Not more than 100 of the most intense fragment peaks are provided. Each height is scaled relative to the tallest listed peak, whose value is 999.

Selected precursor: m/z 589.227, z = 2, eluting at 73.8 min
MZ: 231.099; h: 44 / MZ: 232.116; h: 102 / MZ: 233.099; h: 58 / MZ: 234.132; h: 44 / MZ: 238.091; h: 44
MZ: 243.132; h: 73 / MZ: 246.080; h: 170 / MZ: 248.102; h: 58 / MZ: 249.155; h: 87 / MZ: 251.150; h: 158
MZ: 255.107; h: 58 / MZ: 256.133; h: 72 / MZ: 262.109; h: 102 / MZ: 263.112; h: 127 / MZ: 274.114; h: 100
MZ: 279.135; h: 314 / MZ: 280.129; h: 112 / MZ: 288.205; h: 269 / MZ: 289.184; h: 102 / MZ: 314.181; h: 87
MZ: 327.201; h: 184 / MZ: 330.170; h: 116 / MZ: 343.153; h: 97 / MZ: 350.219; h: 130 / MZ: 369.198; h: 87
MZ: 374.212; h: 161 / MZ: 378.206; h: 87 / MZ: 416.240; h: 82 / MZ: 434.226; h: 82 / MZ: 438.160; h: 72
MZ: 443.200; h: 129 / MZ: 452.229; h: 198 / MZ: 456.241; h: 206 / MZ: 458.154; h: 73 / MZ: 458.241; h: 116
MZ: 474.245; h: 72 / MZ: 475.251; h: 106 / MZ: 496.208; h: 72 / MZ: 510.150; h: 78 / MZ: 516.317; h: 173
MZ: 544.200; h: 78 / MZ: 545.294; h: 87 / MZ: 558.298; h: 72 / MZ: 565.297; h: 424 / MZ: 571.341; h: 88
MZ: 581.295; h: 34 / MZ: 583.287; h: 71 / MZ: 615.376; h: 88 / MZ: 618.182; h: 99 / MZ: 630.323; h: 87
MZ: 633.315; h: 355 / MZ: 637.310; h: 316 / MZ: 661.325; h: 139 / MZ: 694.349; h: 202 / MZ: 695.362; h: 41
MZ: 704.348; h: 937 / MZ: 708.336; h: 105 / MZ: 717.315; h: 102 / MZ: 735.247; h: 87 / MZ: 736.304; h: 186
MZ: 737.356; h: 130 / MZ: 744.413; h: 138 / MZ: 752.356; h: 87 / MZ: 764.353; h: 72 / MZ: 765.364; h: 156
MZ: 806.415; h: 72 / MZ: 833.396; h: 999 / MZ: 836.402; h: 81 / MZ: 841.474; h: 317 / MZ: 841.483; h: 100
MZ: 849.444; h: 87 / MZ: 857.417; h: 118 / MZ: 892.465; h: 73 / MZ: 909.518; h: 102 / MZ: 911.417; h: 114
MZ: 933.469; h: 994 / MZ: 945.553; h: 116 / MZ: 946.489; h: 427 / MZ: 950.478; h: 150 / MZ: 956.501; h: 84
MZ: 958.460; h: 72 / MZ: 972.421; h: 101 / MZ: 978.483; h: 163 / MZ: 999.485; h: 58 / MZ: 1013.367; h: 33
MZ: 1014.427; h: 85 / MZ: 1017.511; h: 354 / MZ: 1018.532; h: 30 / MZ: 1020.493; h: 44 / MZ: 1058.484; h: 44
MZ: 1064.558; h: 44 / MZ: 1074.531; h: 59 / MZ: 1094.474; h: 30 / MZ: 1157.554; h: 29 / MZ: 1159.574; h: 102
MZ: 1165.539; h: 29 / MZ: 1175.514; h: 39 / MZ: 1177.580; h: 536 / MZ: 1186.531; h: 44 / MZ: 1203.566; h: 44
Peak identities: 280.129 -> y2, 443.200 -> y3, 735.247 -> b7, 458.154 -> b5-H2O, 618.182 -> b6-H2O
Putative peptide: SDDGTC[+57.0215]VYNF
Estimated probability: 60%
Next best: none of these - 40%
Precursor neutral mass: 1176.439 Da

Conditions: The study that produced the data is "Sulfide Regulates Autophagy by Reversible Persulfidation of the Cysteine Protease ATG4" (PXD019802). Sample organism: Arabidopsis thaliana. The study asks whether hydrogen sulfide controls autophagy in Arabidopsis through persulfidation of the cysteine protease ATG4. For proteomics, leaves of soil-grown wild-type plants sprayed with water or abscisic acid (ABA) for 0, 3 and 6 h were enriched for persulfidated proteins. Three biological replicates were analysed by DDA and SWATH-MS. Sample conditions: genotype: wild type; material: leaf; treatment: abscisic acid; time: 3 h; medium: soil; extract: persulfidated proteins (tag-switch, streptavidin enrichment). Cleaved with trypsin. Acquisition instrument: TripleTOF 5600.